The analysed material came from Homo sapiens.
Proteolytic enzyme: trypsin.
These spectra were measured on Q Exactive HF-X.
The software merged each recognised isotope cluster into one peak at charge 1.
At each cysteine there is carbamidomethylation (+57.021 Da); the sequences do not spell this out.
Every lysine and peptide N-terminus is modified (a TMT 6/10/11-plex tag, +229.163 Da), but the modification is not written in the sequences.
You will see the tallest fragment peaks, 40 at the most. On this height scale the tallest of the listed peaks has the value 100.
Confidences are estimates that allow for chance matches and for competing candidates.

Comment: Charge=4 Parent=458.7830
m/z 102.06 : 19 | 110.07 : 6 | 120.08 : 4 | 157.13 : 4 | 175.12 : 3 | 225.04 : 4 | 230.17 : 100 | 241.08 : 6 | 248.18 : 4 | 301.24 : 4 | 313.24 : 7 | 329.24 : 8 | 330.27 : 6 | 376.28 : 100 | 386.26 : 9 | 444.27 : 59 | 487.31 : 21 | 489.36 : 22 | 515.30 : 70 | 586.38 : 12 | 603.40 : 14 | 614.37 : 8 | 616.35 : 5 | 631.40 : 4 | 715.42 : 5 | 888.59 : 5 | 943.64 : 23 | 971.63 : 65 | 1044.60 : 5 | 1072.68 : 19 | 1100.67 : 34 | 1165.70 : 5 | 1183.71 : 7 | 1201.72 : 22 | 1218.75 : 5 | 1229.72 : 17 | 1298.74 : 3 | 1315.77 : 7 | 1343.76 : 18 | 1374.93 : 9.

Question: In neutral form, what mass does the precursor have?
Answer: Evaluating 4 × (m/z − 1.00728) gives 1831.103 Da.

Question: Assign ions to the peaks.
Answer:
376.28 y1 +K
489.36 y2 +L
603.40 y3 +N
1218.75 y6 +KEE
329.24 b1 +V
444.27 b2 +D
515.30 b3 +A
614.37 b4 +V
971.63 b5 +K
1100.67 b6 +E
1229.72 b7 +E
1343.76 b8 +N
586.38 y3-NH3
715.42 y4-NH3
1201.72 y6-NH3
301.24 a1
487.31 a3
943.64 a5
1072.68 a6
1315.77 a8
616.35 internal KEE
102.06 E immonium
230.17 intact tag

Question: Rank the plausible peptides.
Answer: VDAVKEENLK, probability 99%

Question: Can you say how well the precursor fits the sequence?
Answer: Theoretical m/z 458.7829; mass error +0.3 ppm.

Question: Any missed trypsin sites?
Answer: The peptide has 1, after K5.